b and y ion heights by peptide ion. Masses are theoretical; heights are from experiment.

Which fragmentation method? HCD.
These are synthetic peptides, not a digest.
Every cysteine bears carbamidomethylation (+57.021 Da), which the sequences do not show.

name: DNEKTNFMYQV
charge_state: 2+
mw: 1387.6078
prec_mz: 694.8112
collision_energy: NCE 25
m_z: [118.086, 230.077, 246.145, 359.120, 409.208, 425.190, 487.215, 490.711, 540.249, 572.242, 588.262, 636.272, 687.317, 702.305, 849.374, 980.414, 1030.503, 1143.478, 1159.545, 1271.536]
i: [7, 16, 74, 10, 43, 11, 5, 15, 9, 29, 7, 13, 4, 13, 59, 100, 6, 47, 3, 4]
annotation: ["y1", "b2", "y2", "b3", "y3", "b7²⁺", "b4", "b8²⁺", "y4", "b9²⁺", "b5", "b10²⁺", "y5", "b6", "b7", "b8", "y8", "b9", "y9", "b10"]

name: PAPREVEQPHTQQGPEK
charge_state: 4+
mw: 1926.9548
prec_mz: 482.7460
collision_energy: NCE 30
m_z: [147.113, 169.097, 381.196, 430.230, 454.235, 457.565, 511.257, 519.259, 558.288, 587.296, 610.975, 686.347, 778.384, 779.405, 787.394]
i: [11, 12, 3, 3, 5, 4, 9, 5, 6, 100, 37, 5, 10, 6, 7]
annotation: ["y1", "b2", "b10³⁺", "y4", "b8²⁺", "b12³⁺", "y9²⁺", "b14³⁺", "y5", "y15³⁺", "y16³⁺", "y6", "b14²⁺", "b7", "y7"]

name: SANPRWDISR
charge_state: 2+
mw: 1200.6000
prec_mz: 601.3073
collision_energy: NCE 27
m_z: [159.076, 175.119, 262.151, 273.119, 375.235, 465.251, 490.262, 522.273, 526.273, 676.341, 827.379, 940.464, 1027.496]
i: [9, 24, 6, 4, 95, 14, 5, 5, 6, 10, 100, 13, 21]
annotation: ["b2", "y1", "y2", "b3", "y3", "y7²⁺", "y4", "y8²⁺", "b5", "y5", "b7", "b8", "b9"]

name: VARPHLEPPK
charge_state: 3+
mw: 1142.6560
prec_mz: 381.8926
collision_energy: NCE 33
m_z: [147.113, 171.113, 244.166, 281.166, 327.214, 337.708, 341.218, 360.706, 402.230, 409.232, 424.267, 450.756, 470.261, 487.283, 522.801, 561.326, 583.345, 674.410, 803.452, 817.457]
i: [20, 4, 55, 35, 16, 24, 80, 1, 60, 3, 4, 30, 5, 2, 11, 100, 2, 8, 22, 3]
annotation: ["y1", "b2", "y2", "b5²⁺", "b3", "b6²⁺", "y3", "y6²⁺", "b7²⁺", "y7²⁺", "b4", "b8²⁺", "y4", "y8²⁺", "y9²⁺", "b5", "y5", "b6", "b7", "y7"]

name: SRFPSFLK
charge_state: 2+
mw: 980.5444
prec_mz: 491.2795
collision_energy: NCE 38
m_z: [147.113, 244.140, 260.197, 288.150, 391.209, 407.265, 494.297, 575.294, 591.350, 722.362, 738.419, 835.446]
i: [64, 19, 20, 4, 23, 3, 2, 80, 5, 100, 4, 14]
annotation: ["y1", "b2", "y2", "b5²⁺", "b3", "y3", "y4", "b5", "y5", "b6", "y6", "b7"]

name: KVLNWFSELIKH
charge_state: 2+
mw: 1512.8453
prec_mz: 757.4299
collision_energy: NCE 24
m_z: [156.077, 228.171, 284.172, 341.255, 397.256, 455.298, 502.764, 510.340, 559.306, 587.306, 639.382, 641.377, 643.848, 693.382, 726.414, 788.445, 873.483, 875.477, 1004.520, 1059.562, 1117.604, 1173.605, 1230.688, 1286.689, 1358.783, 1385.758]
i: [100, 4, 20, 7, 5, 2, 1, 4, 1, 1, 2, 5, 16, 12, 6, 5, 11, 1, 7, 7, 12, 8, 30, 7, 21, 2]
annotation: ["y1", "b2", "y2", "b3", "y3", "b4", "b8²⁺", "y4", "b9²⁺", "y9²⁺", "y5", "b5", "y10²⁺", "y11²⁺", "y6", "b6", "y7", "b7", "b8", "y8", "b9", "y9", "b10", "y10", "b11", "y11"]

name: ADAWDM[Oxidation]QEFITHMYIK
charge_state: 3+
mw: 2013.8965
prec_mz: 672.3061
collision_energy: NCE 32
m_z: [147.113, 187.071, 258.108, 260.197, 396.707, 423.260, 554.301, 655.334, 691.360, 728.852, 786.365, 792.407, 879.405, 905.491, 1052.560, 1181.602]
i: [69, 100, 16, 44, 13, 33, 40, 12, 17, 32, 88, 92, 19, 58, 52, 19]
annotation: ["y1", "b2", "b3", "y2", "y6²⁺", "y3", "y4", "y10²⁺", "y5", "y11²⁺", "y12²⁺", "y6", "y13²⁺", "y7", "y8", "y9"]

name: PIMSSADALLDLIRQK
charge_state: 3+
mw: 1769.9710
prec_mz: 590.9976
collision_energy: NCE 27
m_z: [147.113, 211.144, 275.171, 329.224, 342.185, 386.737, 429.217, 431.272, 443.279, 499.821, 516.249, 535.340, 544.357, 592.854, 628.372, 657.441, 671.888, 702.313, 715.404, 748.911, 772.468, 773.350, 780.924, 837.466, 885.552, 886.434, 998.636, 1069.673, 1114.545, 1184.700, 1342.769]
i: [1, 23, 1, 2, 3, 1, 1, 2, 2, 1, 1, 3, 3, 1, 3, 3, 6, 1, 24, 4, 7, 4, 100, 16, 6, 3, 1, 1, 2, 1, 1]
annotation: ["y1", "b2", "y2", "y5²⁺", "b3", "y6²⁺", "b4", "y3", "y7²⁺", "y8²⁺", "b5", "y9²⁺", "y4", "y10²⁺", "y11²⁺", "y5", "y12²⁺", "b7", "y13²⁺", "b14²⁺", "y6", "b8", "y14²⁺", "y15²⁺", "y7", "b9", "y8", "y9", "b11", "y10", "y12"]

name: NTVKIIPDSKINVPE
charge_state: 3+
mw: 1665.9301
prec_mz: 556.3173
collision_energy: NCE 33
m_z: [148.060, 216.098, 245.113, 315.166, 344.182, 443.261, 499.761, 548.822, 556.345, 605.364, 662.385, 669.429, 699.404, 711.919, 726.427, 766.482, 786.436, 881.509, 901.463, 968.541, 998.515, 1096.636, 1111.599, 1209.720]
i: [2, 9, 100, 8, 1, 5, 2, 1, 27, 2, 6, 22, 1, 4, 4, 1, 1, 4, 1, 3, 2, 1, 1, 1]
annotation: ["y1", "b2", "y2", "b3", "y3", "b4", "y9²⁺", "b10²⁺", "b5", "b11²⁺", "b12²⁺", "b6", "y6", "b13²⁺", "y13²⁺", "b7", "y7", "b8", "y8", "b9", "y9", "b10", "y10", "b11"]

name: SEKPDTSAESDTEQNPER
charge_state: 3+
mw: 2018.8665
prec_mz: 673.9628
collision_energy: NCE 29
m_z: [175.119, 217.082, 401.214, 408.690, 437.207, 473.212, 494.720, 515.257, 516.728, 538.236, 557.257, 574.241, 624.765, 643.316, 658.304, 689.286, 745.336, 753.316, 772.358, 810.337, 816.373, 873.406, 945.416, 988.433, 1032.448, 1075.465, 1147.475, 1204.508, 1248.523, 1377.565]
i: [19, 6, 100, 8, 15, 37, 7, 63, 18, 6, 9, 62, 22, 89, 7, 26, 13, 23, 65, 22, 25, 54, 31, 40, 7, 45, 17, 10, 7, 9]
annotation: ["y1", "b2", "y3", "b8²⁺", "y7²⁺", "b9²⁺", "y8²⁺", "y4", "b10²⁺", "y9²⁺", "b5", "b11²⁺", "b12²⁺", "y5", "b6", "b13²⁺", "b7", "b14²⁺", "y6", "b15²⁺", "b8", "y7", "b9", "y8", "b10", "y9", "b11", "y10", "b12", "b13"]